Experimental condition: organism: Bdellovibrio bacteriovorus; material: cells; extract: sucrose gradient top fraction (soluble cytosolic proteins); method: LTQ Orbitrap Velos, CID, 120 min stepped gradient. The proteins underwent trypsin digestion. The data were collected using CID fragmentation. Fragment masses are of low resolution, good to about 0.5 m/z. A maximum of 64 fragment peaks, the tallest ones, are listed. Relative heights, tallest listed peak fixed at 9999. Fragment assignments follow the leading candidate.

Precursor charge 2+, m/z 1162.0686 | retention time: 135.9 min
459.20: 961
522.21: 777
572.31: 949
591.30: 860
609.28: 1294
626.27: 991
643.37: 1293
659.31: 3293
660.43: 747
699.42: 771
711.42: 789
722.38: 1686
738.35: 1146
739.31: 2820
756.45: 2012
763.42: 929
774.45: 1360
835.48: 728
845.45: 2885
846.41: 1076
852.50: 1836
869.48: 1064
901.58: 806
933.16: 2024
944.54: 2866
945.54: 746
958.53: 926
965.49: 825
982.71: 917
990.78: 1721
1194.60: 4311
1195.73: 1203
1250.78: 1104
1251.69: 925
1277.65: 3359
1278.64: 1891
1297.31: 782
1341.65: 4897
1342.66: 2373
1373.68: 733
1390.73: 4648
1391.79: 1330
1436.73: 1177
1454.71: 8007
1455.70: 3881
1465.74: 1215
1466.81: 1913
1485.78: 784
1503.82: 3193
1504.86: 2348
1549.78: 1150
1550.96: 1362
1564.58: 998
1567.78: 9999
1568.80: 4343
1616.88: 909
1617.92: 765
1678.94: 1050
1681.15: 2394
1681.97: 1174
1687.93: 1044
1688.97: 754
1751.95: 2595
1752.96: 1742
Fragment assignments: 522.21 [y4+], 659.31 [y5+], 774.45 [y6+], 845.45 [y7+], 944.54 [y8+], 1194.60 [y10+], 1341.65 [y11+], 1454.71 [y12+], 1567.78 [y13+], 1751.95 [y15+], 933.16 [y16++], 990.78 [y17++], 459.20 [b4+], 572.31 [b5+], 643.37 [b6+], 756.45 [b7+], 869.48 [b8+], 1549.78 [b14+], 901.58 [b16++], 1436.73 [y12-H2O+], 626.27 [b6-NH3+], 738.35 [b7-H2O+], 739.31 [b7-NH3+], 852.50 [b8-NH3+], 965.49 [b9-NH3+], 660.43 [y5+ iso1], 846.41 [y7+ iso1], 945.54 [y8+ iso1], 1195.73 [y10+ iso1], 1342.66 [y11+ iso1], 1455.70 [y12+ iso1], 1550.96 [b14+ iso1], 1568.80 [y13+ iso1], 1752.96 [y15+ iso1]
Proposed sequence: NNDDIAIIIM[+15.9949]SYVADHDIFK
Certainty: 99%
Modified residues: oxidation on M10
Calculated mass: 2322.1202 Da
Error: +1.1 ppm
Matched intensity: 65%
Backbone bonds with an ion: 13 of 19
Protein's organism: Bdellovibrio bacteriovorus
Measured neutral mass: 2322.123 Da
Order not fixed by the main ion series: N1-D3, S11-Y12, D17-K20